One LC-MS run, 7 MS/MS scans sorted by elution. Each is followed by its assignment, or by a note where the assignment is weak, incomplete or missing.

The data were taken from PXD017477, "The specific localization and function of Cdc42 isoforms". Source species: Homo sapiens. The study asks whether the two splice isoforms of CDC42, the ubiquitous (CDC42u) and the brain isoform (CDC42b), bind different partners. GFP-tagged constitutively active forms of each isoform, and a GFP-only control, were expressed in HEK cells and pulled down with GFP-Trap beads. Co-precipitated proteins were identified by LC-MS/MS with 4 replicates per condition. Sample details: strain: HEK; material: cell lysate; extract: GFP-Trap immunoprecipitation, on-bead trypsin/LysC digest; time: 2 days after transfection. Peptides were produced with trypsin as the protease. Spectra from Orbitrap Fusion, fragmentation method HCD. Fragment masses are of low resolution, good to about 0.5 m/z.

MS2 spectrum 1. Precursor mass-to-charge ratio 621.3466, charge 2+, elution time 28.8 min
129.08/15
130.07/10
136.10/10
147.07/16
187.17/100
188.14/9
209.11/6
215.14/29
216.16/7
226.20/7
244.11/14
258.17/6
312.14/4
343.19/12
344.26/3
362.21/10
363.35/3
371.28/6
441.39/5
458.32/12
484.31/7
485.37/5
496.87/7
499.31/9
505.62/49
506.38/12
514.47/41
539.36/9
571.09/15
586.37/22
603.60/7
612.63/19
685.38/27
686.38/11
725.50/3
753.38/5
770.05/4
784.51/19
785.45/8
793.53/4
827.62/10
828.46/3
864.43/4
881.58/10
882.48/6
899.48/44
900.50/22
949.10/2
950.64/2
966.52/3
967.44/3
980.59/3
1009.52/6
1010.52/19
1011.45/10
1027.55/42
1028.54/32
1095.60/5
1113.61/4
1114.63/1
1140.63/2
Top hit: TLQDVVSHSKK
Confidence: 99%
Next best: -
Fragment matches: y1 at 147.07; y3 at 362.21; y4 at 499.31; y5 at 586.37; y6 at 685.38; y7 at 784.51; y8 at 899.48; y9 at 1027.55; y9^2+ at 514.47; y10 at 1140.63; y10^2+ at 571.09; b2 at 215.14; b3 at 343.19; b4 at 458.32; b9 at 967.44; b10 at 1095.60; y1-H2O at 129.08; y2-NH3 at 258.17; y9-H2O at 1009.52; y9-NH3 at 1010.52; b7-H2O at 725.50; a2 at 187.17; b5-H2O or b10-H2O^2+ at 539.36; p-H2O^2+ at 612.63; y3 isotope at 363.35; y6 isotope at 686.38; y7 isotope at 785.45; y8 isotope at 900.50; y9-NH3 isotope at 1011.45; y9 isotope at 1028.54

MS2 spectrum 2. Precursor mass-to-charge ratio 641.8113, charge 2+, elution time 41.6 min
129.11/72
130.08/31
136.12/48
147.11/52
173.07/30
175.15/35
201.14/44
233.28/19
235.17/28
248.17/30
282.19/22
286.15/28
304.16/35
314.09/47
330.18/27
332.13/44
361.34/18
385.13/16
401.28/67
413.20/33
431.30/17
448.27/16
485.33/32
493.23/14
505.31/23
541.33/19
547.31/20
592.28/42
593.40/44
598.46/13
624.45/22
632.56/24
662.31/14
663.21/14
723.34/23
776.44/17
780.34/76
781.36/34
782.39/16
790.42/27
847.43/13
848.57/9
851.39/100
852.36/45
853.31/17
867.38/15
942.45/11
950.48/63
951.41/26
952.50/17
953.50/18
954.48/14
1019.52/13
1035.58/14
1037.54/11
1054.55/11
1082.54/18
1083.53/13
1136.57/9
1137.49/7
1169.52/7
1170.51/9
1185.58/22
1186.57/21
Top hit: PCEYKDWLTK
Confidence: 90%
Next best: -
Fragment matches: y1 at 147.11; y2 at 248.17; y3 at 361.34; y4 at 547.31; y5 at 662.31; y6 at 790.42; y7 at 953.50; y8 at 1082.54; y9 at 1185.58; y9^2+ at 593.40; b2 at 201.14; b3 at 330.18; b4 at 493.23; b8 at 1035.58; b9 at 1136.57; y1-H2O at 129.11; a2 at 173.07; Imm-Y at 136.12; y8 isotope at 1083.53; b9 isotope at 1137.49; y9 isotope at 1186.57

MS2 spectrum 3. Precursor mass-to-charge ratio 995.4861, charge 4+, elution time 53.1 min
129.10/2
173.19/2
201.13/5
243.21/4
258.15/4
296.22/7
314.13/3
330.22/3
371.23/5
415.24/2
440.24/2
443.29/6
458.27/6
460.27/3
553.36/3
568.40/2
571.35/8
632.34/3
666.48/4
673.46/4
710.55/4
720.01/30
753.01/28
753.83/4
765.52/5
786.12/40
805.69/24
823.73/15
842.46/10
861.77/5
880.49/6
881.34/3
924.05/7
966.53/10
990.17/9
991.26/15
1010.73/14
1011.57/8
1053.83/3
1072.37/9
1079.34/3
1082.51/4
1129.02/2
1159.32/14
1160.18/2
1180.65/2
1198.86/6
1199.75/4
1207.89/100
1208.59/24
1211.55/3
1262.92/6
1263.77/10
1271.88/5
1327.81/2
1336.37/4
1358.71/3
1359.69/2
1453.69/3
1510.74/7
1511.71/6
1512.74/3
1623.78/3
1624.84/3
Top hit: TFRTERPVNSAALSPN[+0.9840]YDHVVLGGGQEAMDVTTTSTR
Confidence: 20%
Next best: TFRTERPVN[+0.9840]SAALSPNYDHVVLGGGQEAMDVTTTSTR, probability 10%
Same sequence; the site is what is uncertain.
Fragment matches for the first candidate: y6 at 666.48; y7 at 765.52; y8 at 880.49; y10 at 1082.51; y11 at 1211.55; y14 at 1453.69; y15 at 1510.74; y16 at 1623.78; b19^3+ at 720.01; b20^2+ at 1129.02; b20^3+ at 753.01; b21^3+ at 786.12; b22^3+ at 823.73; b23^2+ at 1263.77; b27^3+ at 966.53; b28^3+ at 990.17; b30^3+ at 1072.37; y2-H2O at 258.15; b15-H2O^2+ at 805.69; p-H2O^4+ at 991.26; y8 isotope at 881.34; y15 isotope at 1511.71; y16 isotope at 1624.84

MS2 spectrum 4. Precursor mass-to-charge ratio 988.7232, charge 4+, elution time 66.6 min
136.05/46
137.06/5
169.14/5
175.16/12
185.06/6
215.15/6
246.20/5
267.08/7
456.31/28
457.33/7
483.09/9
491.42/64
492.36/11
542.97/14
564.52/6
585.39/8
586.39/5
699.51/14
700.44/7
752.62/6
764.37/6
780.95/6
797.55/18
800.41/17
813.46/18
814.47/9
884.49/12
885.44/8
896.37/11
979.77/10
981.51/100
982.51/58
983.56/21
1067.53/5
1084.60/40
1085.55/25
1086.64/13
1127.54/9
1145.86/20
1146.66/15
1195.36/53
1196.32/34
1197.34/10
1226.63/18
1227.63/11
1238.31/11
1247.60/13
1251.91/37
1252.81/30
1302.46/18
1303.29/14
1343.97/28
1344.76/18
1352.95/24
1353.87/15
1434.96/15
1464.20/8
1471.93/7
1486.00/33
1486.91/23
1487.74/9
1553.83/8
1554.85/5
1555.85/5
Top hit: ELGLREENEGVYN[+0.9840]GSWGGRGEVITTYCPANNEPIAR
Confidence: 50%
Next best: ELGLREENEGVYNGSWGGRGEVITTYCPANNEPIAR isolated at M+1, probability 10%
Deamidation and a 13C precursor both add about 1 Da.
Fragment matches for the first candidate: y1 at 175.16; y2 at 246.20; y4 at 456.31; y5 at 585.39; y6 at 699.51; y7 at 813.46; y8 at 884.49; y9 at 981.51; y9^2+ at 491.42; y10 at 1084.60; y10^2+ at 542.97; y11 at 1247.60; b10 at 1127.54; b10^2+ at 564.52; b11 at 1226.63; b21^2+ at 1145.86; b21^3+ at 764.37; b22^3+ at 797.55; b23^2+ at 1251.91; b24^2+ at 1302.46; b26^2+ at 1434.96; b27^2+ at 1486.00; y10-NH3 at 1067.53; a2 at 215.15; Imm-Y at 136.05; y4 isotope at 457.33; y6 isotope at 700.44; y7 isotope at 814.47; y8 isotope at 885.44; y9 isotope at 982.51; y10 isotope at 1085.55; b11 isotope at 1227.63

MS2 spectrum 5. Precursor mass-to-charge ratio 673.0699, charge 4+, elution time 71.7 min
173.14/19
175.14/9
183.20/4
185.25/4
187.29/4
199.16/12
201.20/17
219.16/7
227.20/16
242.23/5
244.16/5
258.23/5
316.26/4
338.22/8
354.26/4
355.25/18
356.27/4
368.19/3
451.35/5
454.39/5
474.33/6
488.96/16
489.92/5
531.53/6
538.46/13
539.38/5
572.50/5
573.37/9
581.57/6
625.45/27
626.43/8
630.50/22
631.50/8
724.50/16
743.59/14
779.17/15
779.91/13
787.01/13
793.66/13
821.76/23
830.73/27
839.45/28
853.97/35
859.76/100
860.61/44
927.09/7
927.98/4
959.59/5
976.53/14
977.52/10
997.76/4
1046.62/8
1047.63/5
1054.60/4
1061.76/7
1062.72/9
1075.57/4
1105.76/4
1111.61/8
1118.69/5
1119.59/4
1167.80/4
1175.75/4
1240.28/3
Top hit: ISM[+15.9949]FCHVE[-18.0106]PEQVICVHDVSSIYR
Confidence: 20%
Next best: ISM[+15.9949]FCHVEPE[-18.0106]QVICVHDVSSIYR, probability 15%
Same sequence; the site is what is uncertain.
Fragment matches for the first candidate: y1 at 175.14; y2 at 338.22; y3 at 451.35; y5 at 625.45; y6 at 724.50; y7 at 839.45; y8 at 976.53; y8^2+ at 488.96; y9 at 1075.57; y18^2+ at 1046.62; y21^3+ at 830.73; y22^3+ at 859.76; b2 at 201.20; b6^2+ at 368.19; y8-NH3 at 959.59; b2-H2O at 183.20; a2 at 173.14; y4 or y9^2+ at 538.46; y5 isotope at 626.43; y8 isotope at 977.52

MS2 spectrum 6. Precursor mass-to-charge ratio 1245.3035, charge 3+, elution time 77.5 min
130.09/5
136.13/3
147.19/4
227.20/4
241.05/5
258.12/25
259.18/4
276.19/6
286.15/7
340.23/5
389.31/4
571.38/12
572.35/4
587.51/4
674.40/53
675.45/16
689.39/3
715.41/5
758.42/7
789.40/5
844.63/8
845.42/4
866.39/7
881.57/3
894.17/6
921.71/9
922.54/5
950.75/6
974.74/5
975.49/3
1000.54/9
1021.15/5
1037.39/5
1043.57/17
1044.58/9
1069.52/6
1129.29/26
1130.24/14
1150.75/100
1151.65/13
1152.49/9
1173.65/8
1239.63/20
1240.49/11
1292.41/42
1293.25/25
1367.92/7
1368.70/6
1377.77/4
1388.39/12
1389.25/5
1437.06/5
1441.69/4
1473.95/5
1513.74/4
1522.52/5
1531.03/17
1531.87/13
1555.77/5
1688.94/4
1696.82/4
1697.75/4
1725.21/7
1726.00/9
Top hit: WVPEITHHC[+47.9847]PKTPFLLVGTQIDLRDDPSTIEK
Confidence: 40%
Next best: -
Fragment matches: y1 at 147.19; y2 at 276.19; y3 at 389.31; y6 at 674.40; y7 at 789.40; y10 at 1173.65; y10^2+ at 587.51; y15^2+ at 844.63; y16^2+ at 894.17; y17^2+ at 950.75; y20^2+ at 1129.29; y23^2+ at 1292.41; y24^2+ at 1367.92; y27^2+ at 1555.77; y30^3+ at 1150.75; b2 at 286.15; b8 at 1000.54; b16^2+ at 974.74; b26^2+ at 1531.03; y1-NH3 at 130.09; a2 or y2-H2O at 258.12; y9-NH3 or b18-H2O^2+ at 1043.57; p-H2O^3+ at 1239.63; y6 isotope at 675.45

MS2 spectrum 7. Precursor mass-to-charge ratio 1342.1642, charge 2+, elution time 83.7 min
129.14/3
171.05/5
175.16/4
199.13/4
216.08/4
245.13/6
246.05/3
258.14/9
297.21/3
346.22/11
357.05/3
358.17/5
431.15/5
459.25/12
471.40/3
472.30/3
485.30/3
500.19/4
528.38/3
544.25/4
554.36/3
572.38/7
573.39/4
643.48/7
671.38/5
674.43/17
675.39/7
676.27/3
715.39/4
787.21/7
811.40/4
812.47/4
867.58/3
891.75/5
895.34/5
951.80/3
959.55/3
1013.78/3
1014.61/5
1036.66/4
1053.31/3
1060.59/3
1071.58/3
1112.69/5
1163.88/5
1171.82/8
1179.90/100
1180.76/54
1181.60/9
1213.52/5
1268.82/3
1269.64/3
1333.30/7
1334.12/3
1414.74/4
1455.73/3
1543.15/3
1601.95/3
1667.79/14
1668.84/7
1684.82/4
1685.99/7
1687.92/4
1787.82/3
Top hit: AWVWNTHADFADECPKPELLAIR isolated at M+1
Confidence: 90%
Next best: -
Fragment matches: y1 at 175.16; y7 at 811.40; y9 at 1036.66; y11 at 1268.82; y14 at 1601.95; y16 at 1787.82; y18^2+ at 1013.78; b2 at 258.14; b3 at 357.05; b7 at 895.34; b12 at 1414.74; a7 at 867.58; y11 isotope at 1269.64